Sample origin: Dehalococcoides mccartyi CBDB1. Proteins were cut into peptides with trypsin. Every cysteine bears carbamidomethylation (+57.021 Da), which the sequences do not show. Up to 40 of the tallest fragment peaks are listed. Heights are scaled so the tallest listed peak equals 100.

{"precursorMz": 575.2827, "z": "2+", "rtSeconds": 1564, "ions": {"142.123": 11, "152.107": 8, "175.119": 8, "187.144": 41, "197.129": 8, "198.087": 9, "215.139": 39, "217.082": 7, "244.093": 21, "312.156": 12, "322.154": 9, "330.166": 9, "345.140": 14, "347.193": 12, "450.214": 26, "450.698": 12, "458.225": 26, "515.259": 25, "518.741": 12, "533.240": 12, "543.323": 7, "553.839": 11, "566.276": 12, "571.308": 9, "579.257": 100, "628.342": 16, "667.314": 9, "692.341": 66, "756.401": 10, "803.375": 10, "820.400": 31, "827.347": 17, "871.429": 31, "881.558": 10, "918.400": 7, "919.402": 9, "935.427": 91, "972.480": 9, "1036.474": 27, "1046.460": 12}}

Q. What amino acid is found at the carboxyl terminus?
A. R (arginine).

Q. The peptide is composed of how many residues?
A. 9 residues long.

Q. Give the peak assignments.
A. y_1 (175.12), a_2 (187.14), b_2-H2O (197.13), b_2 (215.14), int TD (217.08), int DQ (244.09), b_3-H2O (312.16), y_2 (322.15), b_3 (330.17), int TDQ (345.14), y_3 (450.21), b_4 (458.23), y_4-CH4SO (515.26), y_8++ (518.74), parent-H2O++ (566.28), b_5 (571.31), y_4 (579.26), y_5-CH4SO (628.34), y_5 (692.34), y_6-CH4SO (756.40), y_6-NH3 (803.38), y_6 (820.40), y_7-CH4SO (871.43), y_7-NH3 (918.40), y_7 (935.43), y_8-CH4SO (972.48), y_8 (1036.47)

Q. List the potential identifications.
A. LTDQIEQM[+15.9949]R
Reliability: 0.85
Not ruled out: LTDQLEQM[+15.9949]R 0.15
Mass alone cannot separate the I and L versions.

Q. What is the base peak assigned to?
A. The peak at m/z 579.257 is assigned to y_4, which represents the last 4 residues (EQMR), charge 1+.

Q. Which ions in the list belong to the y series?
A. y1, y2, y3, y4, y5, y6, y7 and y8.

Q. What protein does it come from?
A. DnaK suppressor protein (cbdbA1326, A0A916KNK1), residues 24 to 32.

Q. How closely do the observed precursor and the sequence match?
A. The calculated value is m/z 575.2821, and the resulting error is +1.1 ppm.